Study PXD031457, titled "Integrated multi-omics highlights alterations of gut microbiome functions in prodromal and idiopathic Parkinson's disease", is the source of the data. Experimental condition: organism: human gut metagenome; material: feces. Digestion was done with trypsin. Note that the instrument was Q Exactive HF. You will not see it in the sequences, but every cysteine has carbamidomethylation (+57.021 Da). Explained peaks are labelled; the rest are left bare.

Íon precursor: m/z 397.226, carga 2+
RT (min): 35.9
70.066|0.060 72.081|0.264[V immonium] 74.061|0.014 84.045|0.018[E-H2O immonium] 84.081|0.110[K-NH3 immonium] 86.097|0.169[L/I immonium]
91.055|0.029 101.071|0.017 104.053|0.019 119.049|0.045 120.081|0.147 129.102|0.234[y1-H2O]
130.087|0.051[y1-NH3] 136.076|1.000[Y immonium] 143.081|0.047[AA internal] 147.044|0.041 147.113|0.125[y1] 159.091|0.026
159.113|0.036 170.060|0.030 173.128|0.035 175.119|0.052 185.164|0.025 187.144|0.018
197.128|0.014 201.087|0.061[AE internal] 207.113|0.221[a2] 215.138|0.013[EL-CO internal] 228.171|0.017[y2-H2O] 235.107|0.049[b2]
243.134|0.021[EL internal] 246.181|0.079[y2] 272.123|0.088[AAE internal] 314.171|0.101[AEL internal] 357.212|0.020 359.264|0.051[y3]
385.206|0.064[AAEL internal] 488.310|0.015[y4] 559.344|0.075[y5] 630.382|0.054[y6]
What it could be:
1. YAAELVK (prob. 0.99)
Modifications: none
Chemical formula: C37H60N8O11
Calculated monoisotopic mass: 792.4382 Da
Explained intensity: 82%
Bonds covered: 6 of 6
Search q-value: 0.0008
Neutral mass: 792.437 Da
Residues the ladder does not order: none